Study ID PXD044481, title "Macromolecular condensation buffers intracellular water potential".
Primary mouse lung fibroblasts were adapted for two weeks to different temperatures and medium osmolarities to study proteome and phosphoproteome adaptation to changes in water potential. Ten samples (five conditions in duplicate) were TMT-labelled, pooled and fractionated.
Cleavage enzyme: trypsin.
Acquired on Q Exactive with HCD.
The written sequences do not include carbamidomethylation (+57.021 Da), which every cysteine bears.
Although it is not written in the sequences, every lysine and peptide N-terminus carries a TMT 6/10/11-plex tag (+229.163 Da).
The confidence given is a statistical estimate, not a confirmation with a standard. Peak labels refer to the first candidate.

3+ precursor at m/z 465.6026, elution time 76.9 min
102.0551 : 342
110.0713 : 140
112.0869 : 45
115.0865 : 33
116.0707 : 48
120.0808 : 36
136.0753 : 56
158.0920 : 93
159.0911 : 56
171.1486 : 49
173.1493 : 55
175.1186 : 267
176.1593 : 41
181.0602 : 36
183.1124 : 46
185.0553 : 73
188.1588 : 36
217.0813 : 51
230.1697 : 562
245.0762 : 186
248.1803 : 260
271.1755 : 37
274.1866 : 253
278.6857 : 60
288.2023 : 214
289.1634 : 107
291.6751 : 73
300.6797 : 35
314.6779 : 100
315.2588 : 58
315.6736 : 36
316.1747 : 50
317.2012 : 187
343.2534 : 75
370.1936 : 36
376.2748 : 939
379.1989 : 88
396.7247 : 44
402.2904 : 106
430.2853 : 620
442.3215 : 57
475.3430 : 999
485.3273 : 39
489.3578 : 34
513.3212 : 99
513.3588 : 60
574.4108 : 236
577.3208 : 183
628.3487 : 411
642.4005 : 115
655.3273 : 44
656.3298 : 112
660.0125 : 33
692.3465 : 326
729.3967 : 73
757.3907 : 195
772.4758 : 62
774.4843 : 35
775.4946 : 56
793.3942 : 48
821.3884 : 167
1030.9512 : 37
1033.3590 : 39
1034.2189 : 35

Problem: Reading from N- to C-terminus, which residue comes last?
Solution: K (lysine).

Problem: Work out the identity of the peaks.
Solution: 376.2748 is y1 +K, 475.3430 is y2 +V, 574.4108 is y3 +V, 317.2012 is b1 +S, 430.2853 is b2 +L, 577.3208 is b3 +M(ox), 692.3465 is b4 +D, 821.3884 is b5 +E, 513.3212 is b3-CH4SO, 628.3487 is b4-CH4SO, 757.3907 is b5-CH4SO, 402.2904 is a2, 793.3942 is a5, 217.0813 is int DE-CO, 245.0762 is int DE, 102.0551 is imm(E), 230.1697 is tag ion

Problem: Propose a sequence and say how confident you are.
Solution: SLM(ox)DEVVK, probability 99%

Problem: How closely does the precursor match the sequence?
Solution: Computed m/z 465.6037, giving -2.3 ppm error.